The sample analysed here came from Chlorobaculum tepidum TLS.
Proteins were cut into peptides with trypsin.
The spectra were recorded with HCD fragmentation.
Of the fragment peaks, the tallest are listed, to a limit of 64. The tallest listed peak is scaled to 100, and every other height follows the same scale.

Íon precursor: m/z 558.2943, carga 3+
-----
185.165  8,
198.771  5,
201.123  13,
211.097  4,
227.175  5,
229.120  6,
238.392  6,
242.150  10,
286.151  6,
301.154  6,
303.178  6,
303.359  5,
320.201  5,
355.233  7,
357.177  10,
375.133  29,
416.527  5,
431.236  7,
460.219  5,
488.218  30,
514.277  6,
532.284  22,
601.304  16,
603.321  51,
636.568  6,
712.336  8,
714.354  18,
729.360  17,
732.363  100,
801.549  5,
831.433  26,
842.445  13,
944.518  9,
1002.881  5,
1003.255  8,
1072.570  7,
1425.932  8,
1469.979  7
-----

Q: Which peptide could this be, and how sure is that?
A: MDQLIQLVEATQQR 0.99

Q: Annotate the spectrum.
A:
303.178  y(2)
431.236  y(3)
532.284  y(4)
603.321  y(5)
732.363  y(6)
831.433  y(7)
944.518  y(8)
1072.570  y(9)
375.133  b(3)
488.218  b(4)
601.304  b(5)
729.360  b(6)
842.445  b(7)
286.151  y(2)-NH3
514.277  y(4)-H2O
714.354  y(6)-H2O
712.336  b(6)-NH3
201.123  internal VE-CO
227.175  internal LI
229.120  internal VE
242.150  internal QL
355.233  internal QLI
357.177  internal DQL

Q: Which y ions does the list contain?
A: y2, y3, y4, y5, y6, y7, y8 and y9.

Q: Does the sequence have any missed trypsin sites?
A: Missed cleavages: none.

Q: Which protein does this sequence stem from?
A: Large ribosomal subunit protein bL19 (rplS, Q8KD91), residues 1 to 14.